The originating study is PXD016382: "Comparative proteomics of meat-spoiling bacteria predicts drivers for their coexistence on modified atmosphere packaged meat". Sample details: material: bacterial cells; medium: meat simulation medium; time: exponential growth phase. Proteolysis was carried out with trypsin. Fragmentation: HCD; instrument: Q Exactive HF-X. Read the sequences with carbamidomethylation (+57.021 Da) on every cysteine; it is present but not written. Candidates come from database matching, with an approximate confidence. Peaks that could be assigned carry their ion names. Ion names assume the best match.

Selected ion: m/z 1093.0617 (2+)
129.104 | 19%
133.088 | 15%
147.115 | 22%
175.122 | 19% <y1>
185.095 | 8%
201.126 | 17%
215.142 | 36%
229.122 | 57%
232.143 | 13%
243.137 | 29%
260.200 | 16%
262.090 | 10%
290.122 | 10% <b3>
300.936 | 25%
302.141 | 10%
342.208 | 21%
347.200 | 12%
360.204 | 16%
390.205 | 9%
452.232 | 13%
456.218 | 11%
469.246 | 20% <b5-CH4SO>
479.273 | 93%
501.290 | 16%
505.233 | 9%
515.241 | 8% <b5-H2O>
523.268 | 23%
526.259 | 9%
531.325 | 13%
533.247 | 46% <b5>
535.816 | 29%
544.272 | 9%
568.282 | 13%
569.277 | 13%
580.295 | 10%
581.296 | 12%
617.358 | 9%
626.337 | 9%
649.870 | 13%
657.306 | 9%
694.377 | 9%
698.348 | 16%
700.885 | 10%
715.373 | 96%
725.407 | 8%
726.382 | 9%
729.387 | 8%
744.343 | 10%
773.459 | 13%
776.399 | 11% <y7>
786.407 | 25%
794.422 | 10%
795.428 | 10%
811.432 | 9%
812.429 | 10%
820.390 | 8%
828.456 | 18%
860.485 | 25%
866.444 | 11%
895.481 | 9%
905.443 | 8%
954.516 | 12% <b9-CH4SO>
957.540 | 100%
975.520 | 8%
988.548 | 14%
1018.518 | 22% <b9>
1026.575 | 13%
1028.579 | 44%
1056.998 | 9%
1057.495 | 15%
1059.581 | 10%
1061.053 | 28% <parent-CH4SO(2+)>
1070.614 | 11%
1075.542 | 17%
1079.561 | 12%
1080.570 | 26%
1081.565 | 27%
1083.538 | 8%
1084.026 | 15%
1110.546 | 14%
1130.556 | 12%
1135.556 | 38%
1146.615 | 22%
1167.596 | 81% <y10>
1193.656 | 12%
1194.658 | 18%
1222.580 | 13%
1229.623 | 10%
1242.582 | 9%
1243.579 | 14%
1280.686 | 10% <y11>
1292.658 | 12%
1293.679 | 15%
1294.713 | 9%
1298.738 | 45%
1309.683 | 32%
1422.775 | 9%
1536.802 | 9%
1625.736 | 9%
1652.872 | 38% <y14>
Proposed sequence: AAM[+15.9949]KDPQFIPFFGSSELQR, highly likely
Formula: C99H149N25O29S | Calculated mass: 2184.0674 Da | Error: +19.0 ppm | Share of listed intensity explained: 16% | Source protein: Protein DltD (dltD, A0A291KH91) | Stretches of unproven order: A1-M3, K4-D5, P6-F8, P10-F12, G13-Q18